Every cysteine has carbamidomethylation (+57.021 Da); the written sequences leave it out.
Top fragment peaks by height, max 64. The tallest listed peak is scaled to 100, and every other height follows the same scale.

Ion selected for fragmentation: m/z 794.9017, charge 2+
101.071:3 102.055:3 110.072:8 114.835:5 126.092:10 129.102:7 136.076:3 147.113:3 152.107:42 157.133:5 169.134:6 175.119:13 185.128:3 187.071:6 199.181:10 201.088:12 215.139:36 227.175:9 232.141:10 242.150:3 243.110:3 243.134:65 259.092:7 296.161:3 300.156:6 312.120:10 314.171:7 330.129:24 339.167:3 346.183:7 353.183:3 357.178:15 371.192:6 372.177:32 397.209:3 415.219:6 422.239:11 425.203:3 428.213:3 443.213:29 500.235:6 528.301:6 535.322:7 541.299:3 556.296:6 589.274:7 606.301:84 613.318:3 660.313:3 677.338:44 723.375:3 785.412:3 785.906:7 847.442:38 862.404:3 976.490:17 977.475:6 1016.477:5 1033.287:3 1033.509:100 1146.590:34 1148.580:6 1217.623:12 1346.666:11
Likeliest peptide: IEEALGEK(ac)APYNGR - good
PTMs: acetylation on K8; Theoretical neutral mass: 1587.7893 Da; Precursor error: -0.3 ppm; Bonds covered: 11 of 13; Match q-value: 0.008; Protein: Enolase (eno, P0A6Q1); Position in protein: 412-425; Observed mass: 1587.789 Da; Residues the ladder does not order: I1-E2, P10-Y11
Peak assignments: 102.06: immonium E; 126.09: immonium K(ac)-NH3; 136.08: immonium Y; 157.13: int AL-CO; 175.12: y1; 185.13: int AL; 187.07: int GE; 201.09: int EA; 215.14: a2; 232.14: y2; 242.15: int K(ac)A; 243.13: b2; 259.09: int EE; 296.16: int EAL-H2O; 300.16: int EK(ac); 312.12: int EEA-H2O; 314.17: int EAL; 330.13: int EEA; 339.17: int GEK(ac)-H2O; 346.18: y3; 353.18: int EK(ac)A-H2O; 357.18: int GEK(ac); 371.19: int EK(ac)A; 372.18: b3; 415.22: a4; 425.20: b4-H2O; 428.21: int GEK(ac)A; 443.21: b4; 528.30: a5; 556.30: b5; 589.27: y5-NH3; 606.30: y5; 613.32: b6; 660.31: y6-NH3; 677.34: y6; 847.44: y7; 976.49: y8; 1016.48: y9-NH3; 1033.51: y9; 1146.59: y10; 1217.62: y11; 1346.67: y12

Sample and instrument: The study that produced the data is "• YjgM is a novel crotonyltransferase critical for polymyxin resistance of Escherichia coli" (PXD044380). The sample derives from Escherichia coli. Sample details: material: whole-cell protein; genotype: wild type; extract: crotonyl-lysine peptide enrichment. The protein sample was treated with trypsin for digestion. For these measurements the instrument was Q Exactive and fragmentation was done by HCD.